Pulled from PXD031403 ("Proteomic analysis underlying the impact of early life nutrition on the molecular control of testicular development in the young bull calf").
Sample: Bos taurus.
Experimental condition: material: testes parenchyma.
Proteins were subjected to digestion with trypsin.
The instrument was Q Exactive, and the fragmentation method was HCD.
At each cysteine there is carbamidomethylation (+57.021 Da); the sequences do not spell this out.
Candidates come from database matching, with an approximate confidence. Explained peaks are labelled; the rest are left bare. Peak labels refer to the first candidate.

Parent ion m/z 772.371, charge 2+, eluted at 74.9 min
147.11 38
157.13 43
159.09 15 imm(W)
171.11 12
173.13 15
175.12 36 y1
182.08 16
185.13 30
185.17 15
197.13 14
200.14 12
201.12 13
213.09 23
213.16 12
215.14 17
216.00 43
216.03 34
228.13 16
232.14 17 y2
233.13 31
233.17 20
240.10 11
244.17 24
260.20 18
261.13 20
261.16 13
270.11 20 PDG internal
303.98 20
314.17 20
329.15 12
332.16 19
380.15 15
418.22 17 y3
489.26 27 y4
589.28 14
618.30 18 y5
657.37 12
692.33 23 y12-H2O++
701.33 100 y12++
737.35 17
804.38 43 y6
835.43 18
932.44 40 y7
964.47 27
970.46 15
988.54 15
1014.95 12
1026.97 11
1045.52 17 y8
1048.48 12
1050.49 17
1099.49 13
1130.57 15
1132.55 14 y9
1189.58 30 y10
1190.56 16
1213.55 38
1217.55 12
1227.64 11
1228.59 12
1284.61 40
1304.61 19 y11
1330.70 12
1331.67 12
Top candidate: AAPDGSLQWEAWGR
Reliability: confident, 99%
Modified residues: none; Formula: C69H98N20O21; Share of listed intensity explained: 32%; Bonds covered: 12 of 13; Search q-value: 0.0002; Precursor neutral mass: 1542.727 Da; Order taken from the database: none